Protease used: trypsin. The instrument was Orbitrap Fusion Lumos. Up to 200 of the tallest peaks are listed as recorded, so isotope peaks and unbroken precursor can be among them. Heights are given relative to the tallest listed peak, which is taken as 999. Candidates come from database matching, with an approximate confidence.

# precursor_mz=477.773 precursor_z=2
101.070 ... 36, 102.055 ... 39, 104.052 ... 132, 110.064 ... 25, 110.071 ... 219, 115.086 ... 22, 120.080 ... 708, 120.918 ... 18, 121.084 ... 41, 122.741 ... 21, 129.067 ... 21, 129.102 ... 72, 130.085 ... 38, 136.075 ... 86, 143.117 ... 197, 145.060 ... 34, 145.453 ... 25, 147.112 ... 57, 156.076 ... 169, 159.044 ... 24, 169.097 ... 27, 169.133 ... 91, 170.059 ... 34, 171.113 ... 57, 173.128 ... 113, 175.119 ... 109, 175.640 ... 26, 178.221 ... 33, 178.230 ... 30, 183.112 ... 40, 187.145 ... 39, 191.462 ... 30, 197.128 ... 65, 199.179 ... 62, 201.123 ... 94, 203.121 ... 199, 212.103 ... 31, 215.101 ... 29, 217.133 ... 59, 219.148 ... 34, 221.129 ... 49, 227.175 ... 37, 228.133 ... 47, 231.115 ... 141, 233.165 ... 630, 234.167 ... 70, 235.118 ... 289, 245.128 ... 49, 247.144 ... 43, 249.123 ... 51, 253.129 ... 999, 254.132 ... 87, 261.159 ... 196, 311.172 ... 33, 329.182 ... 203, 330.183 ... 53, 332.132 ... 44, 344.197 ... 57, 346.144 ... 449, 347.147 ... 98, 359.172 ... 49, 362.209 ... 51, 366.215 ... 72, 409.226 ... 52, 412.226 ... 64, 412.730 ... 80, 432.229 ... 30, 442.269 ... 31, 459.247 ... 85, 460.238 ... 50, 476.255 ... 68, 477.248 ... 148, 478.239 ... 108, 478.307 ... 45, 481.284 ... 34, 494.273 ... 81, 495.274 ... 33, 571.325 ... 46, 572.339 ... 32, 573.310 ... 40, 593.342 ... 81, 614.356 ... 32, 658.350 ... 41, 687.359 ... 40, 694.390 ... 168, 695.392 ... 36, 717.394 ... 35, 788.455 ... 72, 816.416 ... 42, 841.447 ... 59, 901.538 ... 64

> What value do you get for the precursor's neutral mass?
953.531 Da, obtained as 2 × (m/z − 1.00728).

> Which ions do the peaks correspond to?
156.076 is y_1, 253.129 is y_2, 366.215 is y_3, 494.273 is y_4, 593.342 is y_5, 694.390 is y_6, 841.447 is y_7, 261.159 is b_2, 362.209 is b_3, 235.118 is y_2-18, 412.226 is y_7-18^2, 344.197 is b_3-18, 571.325 is b_5-18, 233.165 is a_2, 173.128 is internal TV-28, 183.112 is internal TV-18, 201.123 is internal TV, 221.129 is internal FT-28, 228.133 is internal VQ, 231.115 is internal FT-18, 249.123 is internal FT, 311.172 is internal TVQ-18, 329.182 is internal TVQ, 442.269 is internal TVQI, 101.070 is Imm-Q, 110.071 is Imm-H, 120.080 is Imm-F, 121.084 is Imm-F M+1, 234.167 is a_2 M+1, 254.132 is y_2 M+1, 330.183 is internal TVQ M+1, 495.274 is y_4 M+1, 695.392 is y_6 M+1

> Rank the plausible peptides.
LFTVQIPH
Confidence in the match: 0.99

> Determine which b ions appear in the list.
b2 and b3.

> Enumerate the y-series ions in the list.
y1, y2, y3, y4, y5, y6 and y7.

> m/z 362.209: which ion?
The m/z 362.209 peak is b_3, meaning the first 3 residues (LFT), charge 1+.